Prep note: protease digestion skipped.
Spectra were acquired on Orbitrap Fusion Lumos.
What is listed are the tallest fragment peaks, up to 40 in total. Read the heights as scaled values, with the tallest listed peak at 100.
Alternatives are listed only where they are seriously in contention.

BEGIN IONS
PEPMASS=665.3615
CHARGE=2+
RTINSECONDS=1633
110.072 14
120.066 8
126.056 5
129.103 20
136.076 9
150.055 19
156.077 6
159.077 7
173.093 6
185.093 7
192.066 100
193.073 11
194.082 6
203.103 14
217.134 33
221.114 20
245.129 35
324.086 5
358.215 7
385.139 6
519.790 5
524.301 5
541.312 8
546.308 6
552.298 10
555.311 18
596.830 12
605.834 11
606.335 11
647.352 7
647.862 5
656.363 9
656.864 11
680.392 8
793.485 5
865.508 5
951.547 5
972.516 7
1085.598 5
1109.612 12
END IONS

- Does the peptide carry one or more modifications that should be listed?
  No, none to report.

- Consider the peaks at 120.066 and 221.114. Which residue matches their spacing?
  The distance between the peaks is 101.048, which fits the residue mass of threonine (T), 101.048.

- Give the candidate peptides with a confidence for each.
  PFLGHKISASATT
Reliability: very strong, 99%

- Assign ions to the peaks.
  110.072,immonium H
120.066,y1
159.077,int SA
173.093,int AT
203.103,y2-H2O
217.134,a2
221.114,y2
245.129,b2
358.215,b3
519.790,b10²⁺
524.301,a5
546.308,b11-H2O²⁺
552.298,b5
555.311,b11²⁺
596.830,b12-H2O²⁺
605.834,b12²⁺
606.335,b12²⁺ 13C
656.363,p-H2O²⁺
656.864,p-H2O²⁺ 13C
680.392,b6
951.547,b9
972.516,y10
1085.598,y11
1109.612,b11

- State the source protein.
  Uncharacterized protein LOC103508462 isoform X1 (LOC103508462, A0A3Q0IWU5), residues 451 to 463 (other genes whose proteins hold it: 1).

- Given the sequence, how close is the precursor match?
  Theory gives m/z 665.3617; the error is then -0.3 ppm.

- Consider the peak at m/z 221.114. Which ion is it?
  m/z 221.114 = y2; the last 2 residues (TT), charge 1+.